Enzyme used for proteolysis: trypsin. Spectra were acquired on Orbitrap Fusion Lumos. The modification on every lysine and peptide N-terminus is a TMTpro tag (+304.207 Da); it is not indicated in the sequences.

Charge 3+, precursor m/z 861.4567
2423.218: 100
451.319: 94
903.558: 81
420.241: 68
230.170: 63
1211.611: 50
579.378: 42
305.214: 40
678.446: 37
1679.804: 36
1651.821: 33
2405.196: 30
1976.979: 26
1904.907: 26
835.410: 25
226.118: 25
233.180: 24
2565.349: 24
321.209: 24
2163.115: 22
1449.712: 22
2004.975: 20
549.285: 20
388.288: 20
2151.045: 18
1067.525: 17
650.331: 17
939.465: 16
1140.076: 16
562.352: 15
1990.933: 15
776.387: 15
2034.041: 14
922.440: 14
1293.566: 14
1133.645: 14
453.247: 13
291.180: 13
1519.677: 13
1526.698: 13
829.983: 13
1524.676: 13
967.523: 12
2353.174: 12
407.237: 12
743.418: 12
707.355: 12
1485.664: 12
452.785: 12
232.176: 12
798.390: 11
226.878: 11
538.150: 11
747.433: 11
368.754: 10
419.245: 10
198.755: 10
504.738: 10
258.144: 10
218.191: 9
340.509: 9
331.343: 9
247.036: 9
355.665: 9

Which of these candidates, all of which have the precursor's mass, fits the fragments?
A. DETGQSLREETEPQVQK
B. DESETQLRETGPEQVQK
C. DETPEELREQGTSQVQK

Candidate A. Matched b and y ion counts: 15 for A, 8 for B and 9 for C.

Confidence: firm
Peak labels:
451.319 → y1 +K
579.378 → y2 +Q
678.446 → y3 +V
903.558 → y5 +PQ
1133.645 → y7 +TE
2163.115 → y16
420.241 → b1 +D
549.285 → b2 +E
650.331 → b3 +T
707.355 → b4 +G
835.410 → b5 +Q
922.440 → b6 +S
1449.712 → b10
1679.804 → b12 +TE
1904.907 → b14 +PQ
562.352 → y2-NH3
453.247 → internal PQVQ
305.214 → cleaved tag